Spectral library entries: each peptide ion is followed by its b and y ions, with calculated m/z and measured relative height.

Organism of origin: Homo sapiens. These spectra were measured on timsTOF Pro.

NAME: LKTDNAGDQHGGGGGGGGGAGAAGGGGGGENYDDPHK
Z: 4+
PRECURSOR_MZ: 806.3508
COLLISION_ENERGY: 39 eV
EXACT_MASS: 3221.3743
343.2340|54 (b3)
381.2245|54 (y3)
387.6745|46 (y6(2+))
458.2609|29 (b4)
611.2784|30 (y5)
623.2602|50 (y12(2+))
651.7709|32 (y13(2+))
654.8000|52 (b14(2+))
683.3107|64 (b15(2+))
700.3624|35 (b7)
711.8215|43 (b16(2+))
768.8429|46 (b18(2+))
774.3417|20 (y6)
797.3536|100 (b19(2+))
815.3893|39 (b8)
832.8722|28 (b20(2+))
861.3829|55 (b21(2+))
872.3695|47 (y20(2+))
888.3846|75 (y7)
896.9015|50 (b22(2+))
929.3910|30 (y22(2+))
1074.4487|15 (y9)
1188.4916|21 (y11)
1245.5131|24 (y12)
1302.5345|43 (y13)
1326.0461|18 (y32(2+))
1359.5560|12 (y14)
1501.6302|21 (y16)

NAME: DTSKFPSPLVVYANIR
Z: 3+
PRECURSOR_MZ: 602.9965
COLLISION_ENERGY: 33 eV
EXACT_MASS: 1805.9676
288.2030|17 (y2)
402.2459|21 (y3)
430.7111|22 (b8(2+))
432.2089|10 (b4)
473.2831|12 (y4)
474.2873|18 (y8(2+))
487.2531|26 (b9(2+))
522.8137|11 (y9(2+))
579.2773|32 (b5)
636.3464|100 (y5)
676.3301|13 (b6)
735.4148|83 (y6)
763.3621|26 (b7)
834.4832|36 (y7)
846.4776|23 (y15(2+))
947.5673|20 (y8)
973.4989|20 (b9)
1044.6200|12 (y9)
1072.5674|2 (b10)
1171.6357|13 (b11)
1228.7048|14 (y11)

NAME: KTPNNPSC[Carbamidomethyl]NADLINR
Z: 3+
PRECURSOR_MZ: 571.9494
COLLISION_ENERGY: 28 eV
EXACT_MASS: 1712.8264
289.1619|61 (y2)
402.2459|71 (y3)
441.2456|49 (b4)
450.2056|78 (b8(2+))
515.3300|99 (y4)
542.7457|35 (b10(2+))
555.2885|87 (b5)
630.3569|33 (y5)
701.3940|71 (y6)
739.3734|27 (b7)
815.4370|100 (y7)
975.4677|25 (y8)
1013.4469|38 (b9)
1062.4996|59 (y9)
1084.4840|43 (b10)
1199.5110|38 (b11)

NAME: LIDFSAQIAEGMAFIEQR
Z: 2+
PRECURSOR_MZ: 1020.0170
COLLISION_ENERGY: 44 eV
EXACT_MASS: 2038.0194
342.2024|64 (b3)
432.2201|48 (y3)
489.2708|45 (b4)
545.3042|42 (y4)
576.3028|35 (b5)
692.3726|63 (y5)
763.4097|51 (y6)
775.3985|45 (b7)
888.4825|60 (b8)
894.4502|100 (y7)
951.4717|26 (y8)
959.5197|56 (b9)
1080.5143|37 (y9)
1088.5623|10 (b10)
1151.5514|19 (y10)
1264.6354|23 (y11)
1392.6940|27 (y12)
1463.7311|15 (y13)
1550.7632|25 (y14)

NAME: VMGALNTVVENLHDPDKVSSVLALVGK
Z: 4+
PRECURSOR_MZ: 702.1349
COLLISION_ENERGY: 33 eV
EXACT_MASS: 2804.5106
231.1162|42 (b2)
288.1376|23 (b3)
359.1747|22 (b4)
416.2867|20 (y4)
472.2588|35 (b5)
486.8080|38 (y10(2+))
487.3239|35 (y5)
550.8555|43 (y11(2+))
600.4079|73 (y6)
608.3690|34 (y12(2+))
656.8954|100 (y13(2+))
687.3494|34 (b7)
699.4763|37 (y7)
714.4089|36 (y14(2+))
747.3745|32 (b14(2+))
782.9383|40 (y15(2+))
786.5084|18 (y8)
839.4803|39 (y16(2+))
873.5404|21 (y9)
896.5018|38 (y17(2+))
961.0231|28 (y18(2+))
972.6088|7 (y10)
1010.5120|16 (b19(2+))
1010.5573|51 (y19(2+))
1014.5289|3 (b10)
1060.0916|84 (y20(2+))
1110.6154|41 (y21(2+))
1160.1042|66 (b22(2+))
1167.6368|47 (y22(2+))
1215.7307|32 (y12)
1224.1788|40 (y23(2+))
1312.7834|39 (y13)

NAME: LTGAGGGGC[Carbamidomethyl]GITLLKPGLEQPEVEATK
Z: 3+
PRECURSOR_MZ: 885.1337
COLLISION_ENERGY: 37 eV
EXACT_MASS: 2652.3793
343.1976|47 (b4)
400.2191|58 (b5)
448.2402|69 (y4)
876.9907|100 (y16(2+))
933.5328|46 (y17(2+))
1002.4673|25 (b12)
1099.0803|35 (y21(2+))
1156.1018|36 (y23(2+))
1191.6204|72 (y24(2+))

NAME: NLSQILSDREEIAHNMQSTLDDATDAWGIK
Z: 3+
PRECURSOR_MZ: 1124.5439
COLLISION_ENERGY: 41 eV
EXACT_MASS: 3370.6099
443.2249|62 (b4)
574.3348|57 (y5)
699.8648|100 (b12(2+))
790.4094|70 (y7)
926.4545|55 (b16(2+))
951.9362|73 (y17(2+))
976.4734|38 (y9)
987.4547|35 (y18(2+))
1091.5004|29 (y10)
1173.0393|72 (y21(2+))
1204.5845|53 (y11)
1285.6383|29 (b11)
1305.6321|29 (y12)
1392.6642|39 (y13)
1556.7174|35 (b28(2+))

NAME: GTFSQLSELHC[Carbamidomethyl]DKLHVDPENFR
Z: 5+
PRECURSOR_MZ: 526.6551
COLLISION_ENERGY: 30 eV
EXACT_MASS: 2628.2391
436.2303|77 (y3)
507.2436|85 (y8(2+))
565.2729|49 (y4)
662.3256|100 (y5)
765.3619|57 (y12(2+))
777.3526|52 (y6)
876.4210|26 (y7)
877.4200|77 (b15(2+))
998.4707|43 (y16(2+))
1013.4799|34 (y8)
1126.5640|40 (y9)

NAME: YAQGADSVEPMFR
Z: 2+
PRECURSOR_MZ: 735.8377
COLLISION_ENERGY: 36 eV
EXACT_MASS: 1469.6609
322.1874|59 (y2)
363.1663|57 (b3)
420.1878|100 (b4)
550.2806|66 (y4)
606.2518|28 (b6)
679.3232|76 (y5)
778.3916|34 (y6)
792.3522|43 (b8)
865.4236|72 (y7)
980.4506|65 (y8)
1051.4877|82 (y9)
1108.5092|50 (y10)
1236.5677|44 (y11)
1307.6049|47 (y12)

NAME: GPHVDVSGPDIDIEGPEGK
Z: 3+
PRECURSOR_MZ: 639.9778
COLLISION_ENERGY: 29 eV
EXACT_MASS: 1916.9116
430.2296|37 (y4)
481.2223|52 (b10(2+))
487.2511|100 (y5)
506.2358|7 (b5)
537.7643|53 (b11(2+))
585.2878|60 (y11(2+))
595.2778|51 (b12(2+))
605.3042|44 (b6)
613.7986|17 (y12(2+))
616.2937|38 (y6)
657.3146|30 (y13(2+))
692.3362|25 (b7)
729.3777|58 (y7)
749.3577|35 (b8)
844.4047|37 (y8)
846.4105|36 (b9)
957.4888|47 (y9)
961.4374|66 (b10)
1072.5157|28 (y10)
1074.5215|29 (b11)
1189.5483|30 (b12)

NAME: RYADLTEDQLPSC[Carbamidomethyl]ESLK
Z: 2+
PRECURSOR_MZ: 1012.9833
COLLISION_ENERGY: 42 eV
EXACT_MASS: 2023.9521
506.2358|54 (b4)
619.3198|74 (b5)
723.3342|61 (y6)
820.3869|58 (y7)
849.4101|60 (b7)
933.4710|55 (y8)
964.4371|97 (b8)
1061.5295|48 (y9)
1092.4956|100 (b9)
1205.5797|29 (b10)

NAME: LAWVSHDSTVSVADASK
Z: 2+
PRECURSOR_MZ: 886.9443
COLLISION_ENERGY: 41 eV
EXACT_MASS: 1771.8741
371.2078|47 (b3)
420.2089|44 (y4)
470.2762|64 (b4)
491.2460|80 (y5)
557.3082|76 (b5)
677.3464|100 (y7)
694.3671|64 (b6)
776.4149|29 (y8)
877.4625|41 (y9)
964.4946|18 (y10)
997.4738|86 (b9)
1079.5215|44 (y11)
1096.5422|58 (b10)
1183.5742|39 (b11)
1216.5804|39 (y12)
1282.6426|31 (b12)
1303.6124|16 (y13)

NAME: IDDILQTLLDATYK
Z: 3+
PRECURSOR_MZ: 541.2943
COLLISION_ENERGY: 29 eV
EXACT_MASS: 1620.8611
344.1452|100 (b3)
457.2293|25 (b4)
482.2609|47 (y4)
570.3134|38 (b5)
597.2878|59 (y5)
698.3719|32 (b6)
710.3719|32 (y6)
799.4196|39 (b7)
823.4560|29 (y7)
924.5037|27 (y8)

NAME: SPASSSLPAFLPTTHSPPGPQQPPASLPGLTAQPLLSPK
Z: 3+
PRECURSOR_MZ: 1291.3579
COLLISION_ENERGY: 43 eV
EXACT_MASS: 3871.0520
630.3093|35 (b7)
654.4185|34 (y6)
798.3992|43 (b9)
843.9931|70 (y17(2+))
1058.5516|16 (b11)
1146.1415|100 (y23(2+))
1226.1188|42 (b25(2+))
1258.1870|26 (y25(2+))
1537.8373|44 (y30(2+))